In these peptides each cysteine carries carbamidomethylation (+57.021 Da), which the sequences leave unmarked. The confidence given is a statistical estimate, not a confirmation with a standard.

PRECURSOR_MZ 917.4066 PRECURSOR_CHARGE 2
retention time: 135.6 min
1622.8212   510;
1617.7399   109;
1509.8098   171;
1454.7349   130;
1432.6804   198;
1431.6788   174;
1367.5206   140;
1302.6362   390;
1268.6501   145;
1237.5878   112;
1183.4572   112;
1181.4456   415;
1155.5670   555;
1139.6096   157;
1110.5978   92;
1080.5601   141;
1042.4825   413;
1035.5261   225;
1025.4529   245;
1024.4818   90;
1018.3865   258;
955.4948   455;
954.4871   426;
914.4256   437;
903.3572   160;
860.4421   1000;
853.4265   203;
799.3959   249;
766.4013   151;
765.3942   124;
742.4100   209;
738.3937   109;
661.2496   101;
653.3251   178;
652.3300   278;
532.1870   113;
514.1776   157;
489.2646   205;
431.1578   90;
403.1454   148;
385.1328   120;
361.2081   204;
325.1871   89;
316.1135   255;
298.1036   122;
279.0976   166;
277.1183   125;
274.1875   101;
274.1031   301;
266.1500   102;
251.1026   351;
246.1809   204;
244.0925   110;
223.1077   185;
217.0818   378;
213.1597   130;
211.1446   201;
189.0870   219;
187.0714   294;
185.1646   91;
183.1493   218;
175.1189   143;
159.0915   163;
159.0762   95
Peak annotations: {"y2": 246.1809, "y3": 361.2081, "y4": 489.2646, "y5": 652.3300, "y6": 799.3959, "y7": 914.4256, "y8": 1042.4825, "y9": 1155.5670, "y10": 1302.6362, "y11": 1431.6788, "y13": 1617.7399, "b2": 217.0818, "b3": 274.1031, "b4": 403.1454, "b5": 532.1870, "y8-H2O": 1024.4818, "y8-NH3": 1025.4529, "b4-H2O": 385.1328, "b5-H2O": 514.1776, "b6-H2O": 661.2496, "a2": 189.0870, "EGE-H2O internal": 298.1036, "EGE internal": 316.1135, "y11 iso1": 1432.6804}
ID: SEGEEFLQDFYQDVK
Match probability: 0.90
Molecular formula: C82H116N18O30 | Monoisotopic mass: 1832.8105 Da | Explained intensity: 41% | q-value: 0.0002 | From protein: Uncharacterized protein (aq_397, O66716) | Residues: 29-43 | Measured neutral mass: 1832.799 Da | Order not shown by the fragments: S1-E2, V14-K15

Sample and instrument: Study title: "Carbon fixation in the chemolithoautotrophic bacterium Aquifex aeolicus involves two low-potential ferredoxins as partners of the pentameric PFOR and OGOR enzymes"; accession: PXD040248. Sample: Aquifex aeolicus. Sample conditions: strain: VF5; material: cells; medium: SME mineral medium with thiosulfate under H2/CO2; time: late exponential phase; extract: total protein extract (5% SDS), S-Trap digestion. enzyme=trypsin. Measured on Q Exactive (HCD).